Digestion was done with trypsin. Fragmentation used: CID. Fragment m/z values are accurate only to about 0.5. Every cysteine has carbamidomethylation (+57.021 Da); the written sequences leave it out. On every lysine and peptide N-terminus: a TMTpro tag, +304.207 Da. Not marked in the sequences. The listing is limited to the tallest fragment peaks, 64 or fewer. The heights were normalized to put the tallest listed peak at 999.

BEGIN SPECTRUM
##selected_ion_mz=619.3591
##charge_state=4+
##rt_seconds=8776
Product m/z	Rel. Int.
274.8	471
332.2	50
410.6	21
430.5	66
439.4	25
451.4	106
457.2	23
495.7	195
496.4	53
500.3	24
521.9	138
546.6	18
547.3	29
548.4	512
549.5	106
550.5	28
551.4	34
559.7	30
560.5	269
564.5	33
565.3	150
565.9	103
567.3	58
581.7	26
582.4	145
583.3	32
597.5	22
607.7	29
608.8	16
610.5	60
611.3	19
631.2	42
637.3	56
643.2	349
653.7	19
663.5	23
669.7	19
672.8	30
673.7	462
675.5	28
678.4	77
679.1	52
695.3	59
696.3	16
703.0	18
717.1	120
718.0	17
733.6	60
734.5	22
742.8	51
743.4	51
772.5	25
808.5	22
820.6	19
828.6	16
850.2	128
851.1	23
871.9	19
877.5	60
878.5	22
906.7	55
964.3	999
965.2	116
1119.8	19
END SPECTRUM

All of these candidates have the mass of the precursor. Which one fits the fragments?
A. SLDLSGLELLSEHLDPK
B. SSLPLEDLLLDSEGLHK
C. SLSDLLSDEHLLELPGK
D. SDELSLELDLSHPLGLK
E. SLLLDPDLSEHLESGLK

Answer: A
Count of matched b and y ions: 21 for A, 4 for B, 5 for C, 5 for D and 5 for E.

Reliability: firm
Marked peaks: 964.3 -> b15^2 | 548.4 -> y2 | 274.8 -> y2^2 | 673.7 -> b10^2 | 560.5 -> b8^2 | 495.7 -> y10^3 or b7^2 | 565.3 -> y7^2 | 521.9 -> y6^2 | 850.2 -> b13^2 | 717.1 -> b11^2 | 451.4 -> y1 | 549.5 -> y2 iso1 | 678.4 -> y9^2 | 877.5 -> b6 | 733.6 -> b4 | 906.7 -> b14^2 | 663.5 -> y3 | 878.5 -> b6 iso1 | 734.5 -> b4 iso1 | 820.6 -> b5 | 1119.8 -> b8